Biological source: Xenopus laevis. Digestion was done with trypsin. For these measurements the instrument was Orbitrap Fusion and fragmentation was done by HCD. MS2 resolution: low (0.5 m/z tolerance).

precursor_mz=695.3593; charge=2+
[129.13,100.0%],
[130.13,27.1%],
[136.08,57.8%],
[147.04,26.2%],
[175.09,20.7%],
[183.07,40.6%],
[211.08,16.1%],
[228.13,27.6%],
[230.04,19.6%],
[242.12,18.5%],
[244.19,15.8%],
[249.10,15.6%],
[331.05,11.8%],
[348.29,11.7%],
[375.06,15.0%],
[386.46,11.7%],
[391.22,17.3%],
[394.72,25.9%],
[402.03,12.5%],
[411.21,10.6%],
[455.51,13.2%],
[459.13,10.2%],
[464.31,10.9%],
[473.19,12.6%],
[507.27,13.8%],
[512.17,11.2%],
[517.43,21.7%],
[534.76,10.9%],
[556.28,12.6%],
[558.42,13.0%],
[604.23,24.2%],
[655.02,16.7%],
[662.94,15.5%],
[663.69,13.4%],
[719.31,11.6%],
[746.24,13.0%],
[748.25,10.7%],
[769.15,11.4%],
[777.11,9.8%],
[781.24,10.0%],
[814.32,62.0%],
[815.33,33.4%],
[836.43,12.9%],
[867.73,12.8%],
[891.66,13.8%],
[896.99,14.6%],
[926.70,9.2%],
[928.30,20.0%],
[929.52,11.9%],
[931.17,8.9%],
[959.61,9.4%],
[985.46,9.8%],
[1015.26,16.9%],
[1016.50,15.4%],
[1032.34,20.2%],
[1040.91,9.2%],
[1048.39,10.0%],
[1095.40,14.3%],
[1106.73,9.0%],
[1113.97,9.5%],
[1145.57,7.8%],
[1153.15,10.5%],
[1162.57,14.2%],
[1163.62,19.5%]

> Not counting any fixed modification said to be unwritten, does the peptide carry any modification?
No, none to report.

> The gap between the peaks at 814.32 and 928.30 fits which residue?
They sit 113.98 apart, and that matches asparagine (N) (residue mass 114.04).

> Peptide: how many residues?
The peptide has 13 residues.

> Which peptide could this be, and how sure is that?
{"INFSNPISAAEAR": 0.99}

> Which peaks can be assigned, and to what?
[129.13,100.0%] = unknown,
[130.13,27.1%] = unknown,
[136.08,57.8%] = unknown,
[147.04,26.2%] = unknown,
[175.09,20.7%] = y1,
[183.07,40.6%] = unknown,
[211.08,16.1%] = b2-NH3,
[228.13,27.6%] = b2,
[230.04,19.6%] = unknown,
[242.12,18.5%] = unknown,
[244.19,15.8%] = unknown,
[249.10,15.6%] = unknown,
[331.05,11.8%] = unknown,
[348.29,11.7%] = unknown,
[375.06,15.0%] = y3 or b3,
[386.46,11.7%] = unknown,
[391.22,17.3%] = unknown,
[394.72,25.9%] = unknown,
[402.03,12.5%] = unknown,
[411.21,10.6%] = unknown,
[455.51,13.2%] = unknown,
[459.13,10.2%] = unknown,
[464.31,10.9%] = unknown,
[473.19,12.6%] = unknown,
[507.27,13.8%] = unknown,
[512.17,11.2%] = unknown,
[517.43,21.7%] = y5,
[534.76,10.9%] = unknown,
[556.28,12.6%] = unknown,
[558.42,13.0%] = unknown,
[604.23,24.2%] = y6,
[655.02,16.7%] = unknown,
[662.94,15.5%] = unknown,
[663.69,13.4%] = unknown,
[719.31,11.6%] = unknown,
[746.24,13.0%] = unknown,
[748.25,10.7%] = unknown,
[769.15,11.4%] = unknown,
[777.11,9.8%] = unknown,
[781.24,10.0%] = unknown,
[814.32,62.0%] = y8,
[815.33,33.4%] = y8 isotope,
[836.43,12.9%] = unknown,
[867.73,12.8%] = unknown,
[891.66,13.8%] = unknown,
[896.99,14.6%] = unknown,
[926.70,9.2%] = unknown,
[928.30,20.0%] = y9,
[929.52,11.9%] = unknown,
[931.17,8.9%] = unknown,
[959.61,9.4%] = unknown,
[985.46,9.8%] = unknown,
[1015.26,16.9%] = y10 or b10,
[1016.50,15.4%] = unknown,
[1032.34,20.2%] = unknown,
[1040.91,9.2%] = unknown,
[1048.39,10.0%] = unknown,
[1095.40,14.3%] = unknown,
[1106.73,9.0%] = unknown,
[1113.97,9.5%] = unknown,
[1145.57,7.8%] = y11-NH3,
[1153.15,10.5%] = unknown,
[1162.57,14.2%] = y11,
[1163.62,19.5%] = unknown

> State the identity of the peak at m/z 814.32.
The ion y8 accounts for m/z 814.32: the last 8 residues (PISAAEAR), charge 1+.